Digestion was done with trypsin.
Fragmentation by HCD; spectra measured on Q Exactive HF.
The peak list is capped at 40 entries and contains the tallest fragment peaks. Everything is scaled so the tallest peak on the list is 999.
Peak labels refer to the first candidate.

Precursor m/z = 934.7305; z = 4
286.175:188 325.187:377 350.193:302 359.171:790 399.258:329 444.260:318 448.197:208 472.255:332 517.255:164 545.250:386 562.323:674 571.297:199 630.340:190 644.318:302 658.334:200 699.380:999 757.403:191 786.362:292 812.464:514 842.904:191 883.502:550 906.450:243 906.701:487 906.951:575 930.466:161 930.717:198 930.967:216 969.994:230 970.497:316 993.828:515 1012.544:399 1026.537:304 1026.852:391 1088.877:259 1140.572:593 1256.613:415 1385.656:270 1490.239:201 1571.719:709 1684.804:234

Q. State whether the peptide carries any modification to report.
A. Yes, the peptide carries a heavy SILAC label on R32.

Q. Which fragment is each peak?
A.
  286.18 y2+ +TR(+10.01)
  399.26 y3+ +L
  562.32 y4+ +Y
  699.38 y5+ +H
  350.19 y5++
  812.46 y6+ +L
  883.50 y7+ +A
  1012.54 y8+ +E
  571.30 y9++ +E
  1256.61 y10+ +D
  1385.66 y11+ +E
  1571.72 y13+ +GE
  786.36 y13++
  1684.80 y14+ +L
  842.90 y14++
  1140.57 y20++
  1490.24 y26++
  993.83 y26+++
  1026.85 y27+++ +V
  1088.88 y28+++ +W
  906.45 y31++++ +PNF
  325.19 b3+ +IPN
  472.26 b4+ +F
  658.33 b5+ +W
  757.40 b6+ +V
  969.99 b17++
  1026.54 b18++ +L
  444.26 a4+
  630.34 a5+
  930.47 p-NH3++++
  359.17 internal PNF
  448.20 internal NFW
  545.25 internal PNFW
  644.32 internal PNFWV
  906.70 y31++++ isotope
  906.95 y31++++ 2nd isotope
  930.72 p-NH3++++ isotope
  930.97 p-NH3++++ 2nd isotope
  970.50 b17++ isotope

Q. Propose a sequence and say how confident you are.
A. IPNFWVTTFVNHPQVSALLGEEDEEALHYLTR(+10.01), probability 90%